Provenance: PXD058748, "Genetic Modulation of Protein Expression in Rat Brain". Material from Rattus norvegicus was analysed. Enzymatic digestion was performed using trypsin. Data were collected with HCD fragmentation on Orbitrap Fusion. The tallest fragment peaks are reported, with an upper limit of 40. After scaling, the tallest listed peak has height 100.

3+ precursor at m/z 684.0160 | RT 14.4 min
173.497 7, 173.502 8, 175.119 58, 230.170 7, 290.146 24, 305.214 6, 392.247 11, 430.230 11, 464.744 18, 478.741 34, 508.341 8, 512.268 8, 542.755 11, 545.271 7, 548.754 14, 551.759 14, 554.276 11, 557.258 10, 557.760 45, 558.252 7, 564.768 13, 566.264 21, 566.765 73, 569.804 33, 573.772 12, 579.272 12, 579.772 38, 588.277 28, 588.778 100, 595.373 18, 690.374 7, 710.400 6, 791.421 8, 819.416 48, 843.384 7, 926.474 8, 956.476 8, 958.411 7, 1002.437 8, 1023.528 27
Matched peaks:
m/z 508.34: y_2 +GK(tmtpro)
m/z 595.37: y_3 +S
m/z 710.40: y_4 +D
m/z 926.47: y_6 +SE
m/z 1023.53: y_7 +P
m/z 512.27: y_7(2+)
m/z 392.25: b_1 +(tmtpro)-S
m/z 690.37: b_5
m/z 819.42: b_6 +E
m/z 956.48: b_7 +H
m/z 478.74: b_7(2+)
m/z 791.42: a_6
m/z 305.21: whole tag
Best match: (tmtpro)-SPSGGEHAPSEDSGK(tmtpro)
Match confidence: 99%
Modified residues: a TMTpro tag on the N-terminus and a TMTpro tag on K15
Molecular formula: C73[13C]14H138N20[15N]4O32
Monoisotopic mass: 2049.0260 Da
Intensity explained: 25%
Bonds covered: 9 of 14
Protein: Myotubularin related protein 7 (Mtmr7, A0A8I6GGY0)
Protein positions: 658-672
Organism: Rattus norvegicus
Observed mass: 2049.026 Da
Order not fixed by the main ion series: P2-G5, S10-E11, G14-K15